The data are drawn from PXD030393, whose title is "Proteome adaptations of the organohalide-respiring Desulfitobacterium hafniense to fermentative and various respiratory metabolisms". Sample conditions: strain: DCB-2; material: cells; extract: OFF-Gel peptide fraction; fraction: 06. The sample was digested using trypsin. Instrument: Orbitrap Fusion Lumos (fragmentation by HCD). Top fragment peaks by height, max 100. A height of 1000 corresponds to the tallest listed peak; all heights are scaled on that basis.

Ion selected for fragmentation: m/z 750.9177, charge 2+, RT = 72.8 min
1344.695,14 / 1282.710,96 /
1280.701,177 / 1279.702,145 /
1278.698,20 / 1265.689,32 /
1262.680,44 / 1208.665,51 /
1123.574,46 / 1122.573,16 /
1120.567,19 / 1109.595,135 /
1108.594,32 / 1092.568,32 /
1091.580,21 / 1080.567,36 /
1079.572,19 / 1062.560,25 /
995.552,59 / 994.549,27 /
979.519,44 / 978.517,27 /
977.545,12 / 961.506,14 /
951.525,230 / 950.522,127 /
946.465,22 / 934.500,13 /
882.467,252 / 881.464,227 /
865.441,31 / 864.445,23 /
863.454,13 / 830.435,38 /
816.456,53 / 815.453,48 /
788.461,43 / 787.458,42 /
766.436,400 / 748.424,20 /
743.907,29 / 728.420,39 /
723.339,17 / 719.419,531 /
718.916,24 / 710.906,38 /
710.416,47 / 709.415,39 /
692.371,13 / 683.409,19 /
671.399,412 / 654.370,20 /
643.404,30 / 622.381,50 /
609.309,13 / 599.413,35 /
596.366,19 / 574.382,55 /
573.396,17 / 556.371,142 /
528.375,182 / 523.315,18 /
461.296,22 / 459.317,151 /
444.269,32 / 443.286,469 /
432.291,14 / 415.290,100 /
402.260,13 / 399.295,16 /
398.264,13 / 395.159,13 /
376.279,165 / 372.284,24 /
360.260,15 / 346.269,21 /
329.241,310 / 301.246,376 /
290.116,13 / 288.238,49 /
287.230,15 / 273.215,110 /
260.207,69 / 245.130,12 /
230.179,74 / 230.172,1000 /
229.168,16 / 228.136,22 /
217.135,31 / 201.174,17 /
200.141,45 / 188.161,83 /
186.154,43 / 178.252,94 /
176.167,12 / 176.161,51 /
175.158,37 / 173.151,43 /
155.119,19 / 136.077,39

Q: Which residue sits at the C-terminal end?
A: Lysine (K)

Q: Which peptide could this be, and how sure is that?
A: [TMT6plex]-VNIN[Deamidated]GSYM[Oxidation]K[TMT6plex] (confidence 99%)

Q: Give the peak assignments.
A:
- 376.279: y1
- 523.315: y2
- 830.435: y5
- 329.241: b1
- 443.286: b2
- 556.371: b3
- 671.399: b4
- 728.420: b5
- 815.453: b6
- 978.517: b7
- 459.317: y2-CH4SO
- 622.381: y3-CH4SO
- 709.415: y4-CH4SO
- 766.436: y5-CH4SO
- 881.464: y6-CH4SO
- 994.549: y7-CH4SO
- 1108.594: y8-CH4SO
- 654.370: b4-NH3
- 710.416: b5-H2O
- 301.246: a1
- 415.290: a2
- 528.375: a3
- 643.404: a4
- 787.458: a6
- 950.522: a7
- 718.916: prec-CH4SO++
- 136.077: immonium Y
- 230.172: intact tag
- 882.467: y6-CH4SO 13C

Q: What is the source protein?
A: IMP dehydrogenase (Dhaf_3214, B8G1I1), residues 395 to 403.

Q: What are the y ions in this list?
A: y1, y2 and y5.